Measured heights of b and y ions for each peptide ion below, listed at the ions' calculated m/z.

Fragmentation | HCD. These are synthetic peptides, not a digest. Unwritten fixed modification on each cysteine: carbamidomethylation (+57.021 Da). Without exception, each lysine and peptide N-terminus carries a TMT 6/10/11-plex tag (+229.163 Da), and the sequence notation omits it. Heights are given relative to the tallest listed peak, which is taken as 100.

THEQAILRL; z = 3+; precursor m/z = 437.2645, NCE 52
132.102 <2> [y1] 234.642 <12> [b2++] 288.203 <41> [y2] 299.163 <7> [b3++]
331.218 <100> [b1] 363.193 <5> [b4++] 401.287 <25> [y3] 468.277 <29> [b2]
514.371 <3> [y4] 585.408 <3> [y5] 597.319 <7> [b3]

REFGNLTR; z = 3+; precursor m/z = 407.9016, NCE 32
175.119 <62> [y1] 193.639 <19> [b1++] 258.161 <12> [b2++] 276.167 <27> [y2]
331.695 <4> [b3++] 360.206 <4> [b4++] 389.251 <35> [y3] 417.227 <100> [b5++]
473.769 <27> [b6++] 503.294 <27> [y4] 524.293 <27> [b7++] 560.315 <54> [y5]
707.383 <35> [y6] 719.404 <8> [b4] 833.447 <27> [b5] 836.426 <19> [y7]
946.531 <4> [b6]

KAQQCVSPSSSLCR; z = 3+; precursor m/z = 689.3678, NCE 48
175.119 <100> [y1] 294.218 <31> [b1++] 329.736 <32> [b2++] 335.150 <25> [y2]
393.766 <89> [b3++] 448.234 <16> [y3] 457.795 <87> [b4++] 535.266 <15> [y4]
537.810 <77> [b5++] 587.344 <19> [b6++] 587.428 <40> [b1] 622.298 <17> [y5]
630.860 <30> [b7++] 658.465 <19> [b2] 709.330 <33> [y6] 722.903 <6> [b9++]
786.524 <24> [b3] 806.383 <56> [y7] 893.415 <40> [y8] 914.582 <12> [b4]
992.483 <17> [y9] 1152.514 <9> [y10] 1280.572 <6> [y11]

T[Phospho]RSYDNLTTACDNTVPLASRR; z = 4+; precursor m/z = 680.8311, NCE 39
175.119 <67> [y1] 245.148 <3> [y4++] 301.690 <4> [y5++] 331.220 <9> [y2]
350.217 <91> [y6++] 399.751 <10> [y7++] 411.184 <3> [b1] 450.275 <9> [y8++]
466.707 <13> [b5++] 489.289 <13> [y4] 507.296 <57> [y9++] 523.729 <25> [b6++]
564.810 <7> [y10++] 567.285 <4> [b2] 580.271 <9> [b7++] 602.373 <7> [y5]
630.795 <4> [b8++] 644.825 <10> [y11++] 699.426 <100> [y6] 716.837 <7> [b10++]
730.867 <21> [y13++] 781.391 <17> [y14++] 796.852 <6> [b11++] 798.494 <4> [y7]
837.933 <4> [y15++] 854.366 <9> [b12++] 894.955 <17> [y16++] 1077.516 <4> [y19++]

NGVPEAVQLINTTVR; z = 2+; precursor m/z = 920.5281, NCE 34
175.119 <20> [y1] 274.187 <2> [y2] 344.213 <17> [b1] 375.235 <3> [y3]
401.235 <43> [b2] 476.283 <4> [y4] 500.303 <100> [b3] 590.326 <5> [y5]
670.880 <1> [y12++] 703.410 <3> [y6] 726.398 <9> [b5] 797.435 <10> [b6]
816.494 <4> [y7] 896.504 <7> [b7] 944.552 <6> [y8] 1024.562 <5> [b8]
1043.621 <3> [y9] 1114.658 <8> [y10] 1137.646 <5> [b9] 1243.700 <2> [y11]
1250.731 <3> [b10] 1340.753 <57> [y12] 1439.822 <3> [y13] 1496.843 <4> [y14]

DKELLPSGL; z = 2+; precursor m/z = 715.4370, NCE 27
276.155 <3> [y3] 345.197 <10> [b1] 373.208 <75> [y4] 472.794 <16> [b4++]
486.292 <6> [y5] 529.337 <100> [b5++] 577.863 <11> [b6++] 621.379 <22> [b7++]
649.890 <17> [b8++] 831.498 <2> [b3] 944.582 <5> [b4] 1057.666 <28> [b5]
1085.677 <2> [y8]

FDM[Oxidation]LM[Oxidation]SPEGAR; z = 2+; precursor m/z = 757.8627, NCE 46
175.119 <65> [y1] 246.156 <6> [y2] 303.178 <60> [y3] 377.239 <24> [b1]
432.220 <4> [y4] 492.266 <100> [b2] 529.273 <52> [y5] 616.305 <22> [y6]
639.301 <10> [b3] 752.385 <4> [b4] 1212.548 <2> [b8]

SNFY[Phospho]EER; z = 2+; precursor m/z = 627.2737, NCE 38
175.119 <100> [y1] 304.162 <96> [y2] 317.202 <18> [b1] 431.245 <26> [b2]
433.204 <4> [y3] 578.314 <79> [b3] 676.234 <6> [y4] 821.343 <33> [b4]
823.302 <11> [y5] 937.345 <14> [y6] 950.386 <42> [b5] 1079.428 <35> [b6]

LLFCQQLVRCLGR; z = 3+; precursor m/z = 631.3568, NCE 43
175.119 <58> [y1] 232.140 <17> [y2] 331.182 <3> [y5++] 343.254 <68> [b1]
345.224 <6> [y3] 380.716 <3> [y6++] 437.258 <2> [y7++] 456.338 <100> [b2]
501.287 <5> [y8++] 505.255 <25> [y4] 565.317 <6> [y9++] 603.407 <65> [b3]
645.332 <16> [y10++] 694.408 <5> [b9++] 718.866 <8> [y11++] 760.425 <7> [y6]
763.437 <21> [b4] 774.423 <2> [b10++] 775.408 <14> [y12++] 859.476 <6> [b12++]
891.496 <9> [b5] 1019.555 <6> [b6]

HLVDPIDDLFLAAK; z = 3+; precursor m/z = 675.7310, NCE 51
184.118 <3> [b1++] 240.660 <5> [b2++] 290.194 <3> [b3++] 347.708 <51> [b4++]
367.229 <100> [b1] 376.276 <35> [y1] 396.234 <8> [b5++] 447.313 <40> [y2]
480.313 <65> [b2] 510.290 <1> [b7++] 518.350 <39> [y3] 579.382 <27> [b3]
631.434 <11> [y4] 694.409 <97> [b4] 778.502 <3> [y5] 791.461 <3> [b5]
1019.572 <1> [b7] 1134.599 <4> [b8]

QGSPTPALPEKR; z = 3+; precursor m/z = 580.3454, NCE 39
175.119 <48> [y1] 266.692 <80> [y2++] 358.229 <51> [b1] 379.740 <43> [y4++]
415.250 <23> [b2] 436.282 <11> [y5++] 471.800 <2> [y6++] 502.282 <100> [b3]
520.327 <64> [y7++] 532.377 <23> [y2] 570.851 <6> [y8++] 599.335 <2> [b4]
619.377 <31> [y9++] 661.419 <3> [y3] 662.893 <9> [y10++] 691.404 <36> [y11++]
700.383 <71> [b5] 758.472 <54> [y4] 782.959 <19> [b11++] 868.473 <39> [b7]
871.556 <10> [y5] 942.593 <8> [y6] 981.557 <13> [b8] 1039.646 <32> [y7]
1140.694 <4> [y8] 1207.652 <5> [b10] 1237.747 <10> [y9] 1381.800 <4> [y11]

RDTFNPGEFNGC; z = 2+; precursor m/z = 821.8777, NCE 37
179.048 <56> [y1] 236.070 <48> [y2] 350.113 <12> [y3] 386.271 <18> [b1]
480.759 <16> [b6++] 497.181 <5> [y4] 501.298 <19> [b2] 509.269 <46> [b7++]
573.791 <100> [b8++] 602.346 <7> [b3] 647.325 <16> [b9++] 704.346 <22> [b10++]
732.857 <6> [b11++] 749.414 <15> [b4] 780.298 <26> [y7] 863.457 <79> [b5]
1017.531 <4> [b7] 1146.574 <27> [b8]

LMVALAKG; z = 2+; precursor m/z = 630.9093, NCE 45
343.254 <100> [b1] 433.297 <32> [y2] 474.295 <87> [b2] 504.334 <34> [y3]
573.363 <52> [b3] 617.418 <19> [y4] 644.400 <63> [b4] 688.456 <22> [y5]
757.484 <17> [b5] 787.524 <8> [y6] 828.521 <8> [b6] 918.564 <6> [y7]

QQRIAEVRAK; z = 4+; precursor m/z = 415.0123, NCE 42
302.211 <5> [y3++] 321.698 <46> [b3++] 351.745 <100> [y4++] 358.229 <58> [b1]
376.276 <57> [y1] 378.240 <11> [b4++] 404.245 <5> [b8+++] 413.758 <27> [b5++]
416.266 <9> [y5++] 447.313 <88> [y2] 451.785 <46> [y6++] 478.280 <81> [b6++]
486.287 <30> [b2] 508.327 <28> [y7++] 527.814 <10> [b7++] 586.377 <26> [y8++]
642.388 <14> [b3]